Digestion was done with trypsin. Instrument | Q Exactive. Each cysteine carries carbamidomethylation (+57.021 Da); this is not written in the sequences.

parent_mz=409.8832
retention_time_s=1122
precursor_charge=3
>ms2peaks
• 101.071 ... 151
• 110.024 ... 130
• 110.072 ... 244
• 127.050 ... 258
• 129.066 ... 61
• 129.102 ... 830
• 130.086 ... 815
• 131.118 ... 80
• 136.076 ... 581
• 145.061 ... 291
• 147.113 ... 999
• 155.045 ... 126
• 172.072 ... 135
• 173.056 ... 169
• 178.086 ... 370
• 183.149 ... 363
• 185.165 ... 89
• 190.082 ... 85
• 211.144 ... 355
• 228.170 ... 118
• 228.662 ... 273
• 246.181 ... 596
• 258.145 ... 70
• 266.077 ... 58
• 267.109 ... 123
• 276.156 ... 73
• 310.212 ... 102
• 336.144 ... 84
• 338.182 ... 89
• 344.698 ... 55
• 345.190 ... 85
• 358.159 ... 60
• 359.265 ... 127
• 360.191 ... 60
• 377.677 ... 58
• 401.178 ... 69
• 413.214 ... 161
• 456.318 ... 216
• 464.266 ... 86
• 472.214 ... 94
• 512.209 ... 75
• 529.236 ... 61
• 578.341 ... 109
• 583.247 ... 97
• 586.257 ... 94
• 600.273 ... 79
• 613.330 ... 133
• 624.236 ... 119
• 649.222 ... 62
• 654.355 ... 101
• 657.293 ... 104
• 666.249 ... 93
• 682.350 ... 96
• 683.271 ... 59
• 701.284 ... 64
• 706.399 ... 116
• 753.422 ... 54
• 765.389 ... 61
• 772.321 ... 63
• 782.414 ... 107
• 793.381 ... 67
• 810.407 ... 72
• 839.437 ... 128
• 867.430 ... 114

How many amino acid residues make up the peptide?
Its length is 11 residues.

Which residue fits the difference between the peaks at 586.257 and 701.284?
The residue matching the gap of 115.027 is aspartate (D), residue mass 115.027.

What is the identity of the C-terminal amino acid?
Lysine, K.

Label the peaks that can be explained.
y_1 +K 147.113
y_2 +V 246.181
y_3 +I 359.265
y_4 +P 456.318
y_4^2 228.662
y_8^2 464.266
b_2 +DG 173.056
b_5 +QER 586.257
b_6 +D 701.284
b_7 +A 772.321
y_1-H2O 129.102
y_1-NH3 130.086
y_2-H2O 228.170
b_2-H2O 155.045
b_6-H2O 683.271
a_2 145.061
internal PIV 310.212
internal ERD 401.178
internal ERDA 472.214
internal QERD 529.236
Q immonium 101.071

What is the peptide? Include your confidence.
DGQERDAPIVK, 0.99

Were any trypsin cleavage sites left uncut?
Yes, 1; the enzyme did not cut after R5.

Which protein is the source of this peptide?
Fibronectin (FN1, Q28377), residues 1158 to 1168.

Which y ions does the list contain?
y1, y2, y3, y4 and y8.

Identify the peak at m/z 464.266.
m/z 464.266 corresponds to y_8^2, i.e. the last 8 residues (ERDAPIVK), charge 2+.